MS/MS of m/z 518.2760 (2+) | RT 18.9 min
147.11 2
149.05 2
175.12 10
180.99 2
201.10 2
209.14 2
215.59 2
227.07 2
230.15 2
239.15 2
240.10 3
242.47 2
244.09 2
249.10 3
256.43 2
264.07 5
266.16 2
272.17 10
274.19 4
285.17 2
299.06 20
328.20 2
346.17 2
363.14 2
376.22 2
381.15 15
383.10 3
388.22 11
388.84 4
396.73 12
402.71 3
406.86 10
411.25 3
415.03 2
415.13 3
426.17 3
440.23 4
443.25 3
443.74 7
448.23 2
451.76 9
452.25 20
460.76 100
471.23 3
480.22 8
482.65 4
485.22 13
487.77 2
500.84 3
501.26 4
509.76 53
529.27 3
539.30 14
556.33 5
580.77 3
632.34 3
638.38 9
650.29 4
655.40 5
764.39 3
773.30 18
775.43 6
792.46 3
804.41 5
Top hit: DQHVQRPR, probability 99%
Formula: C42H70N18O13
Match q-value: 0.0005
Precursor neutral mass: 1034.537 Da
Ions assigned: {"y1": 175.12, "b2-NH3": 227.07, "b2": 244.09, "y2": 272.17, "internal QR": 285.17, "y5^2": 328.20, "b3-H2O": 363.14, "b3": 381.15, "y6-NH3^2": 388.22, "y6^2": 396.73, "y3-NH3": 411.25, "y7-NH3^2": 452.25, "y7^2": 460.76, "b4": 480.22, "precursor-NH3^2": 509.76, "y4-NH3": 539.30, "y4": 556.33, "y5-NH3": 638.38, "y5": 655.40, "b6": 764.39, "y6-NH3": 775.43, "y6": 792.46}

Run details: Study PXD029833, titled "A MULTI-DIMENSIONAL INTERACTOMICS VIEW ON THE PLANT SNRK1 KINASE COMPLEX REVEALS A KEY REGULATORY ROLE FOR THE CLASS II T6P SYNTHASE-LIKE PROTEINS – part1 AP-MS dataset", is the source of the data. Sample origin: Arabidopsis thaliana. Protease for the digest: trypsin.